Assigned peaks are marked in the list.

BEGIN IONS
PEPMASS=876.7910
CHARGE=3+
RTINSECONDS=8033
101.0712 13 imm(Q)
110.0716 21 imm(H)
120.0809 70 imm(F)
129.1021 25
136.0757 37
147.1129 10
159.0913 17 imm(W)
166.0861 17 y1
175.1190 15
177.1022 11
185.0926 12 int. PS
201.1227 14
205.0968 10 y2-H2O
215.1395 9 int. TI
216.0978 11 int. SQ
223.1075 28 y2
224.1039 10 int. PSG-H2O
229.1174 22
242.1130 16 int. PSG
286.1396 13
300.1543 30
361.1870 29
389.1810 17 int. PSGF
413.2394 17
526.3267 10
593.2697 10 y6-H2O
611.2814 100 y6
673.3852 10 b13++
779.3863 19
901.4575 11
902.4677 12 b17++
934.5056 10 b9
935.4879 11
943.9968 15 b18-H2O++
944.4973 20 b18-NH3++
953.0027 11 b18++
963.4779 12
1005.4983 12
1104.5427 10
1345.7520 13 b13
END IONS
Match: GLHSKPSQVLQGIWGSQTIPSGFGF, probability 90%
Modifications: none
Monoisotopic mass: 2627.3496 Da
Explained intensity: 59%
Bonds covered: 7 of 24
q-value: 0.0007
Source protein: Integrin alpha-8 (Itga8, A2ARA8)
Residues: 427-451
Protein's organism: Mus musculus
Measured neutral mass: 2627.351 Da
Termini: one end was not made by the enzyme
Order not fixed by the main ion series: G1-V9, L10-I13, W14-Q17, P20-F23

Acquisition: Taxonomy: Mus musculus. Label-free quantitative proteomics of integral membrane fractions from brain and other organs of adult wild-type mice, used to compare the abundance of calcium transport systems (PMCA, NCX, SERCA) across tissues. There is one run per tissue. Proteolytic enzyme: trypsin.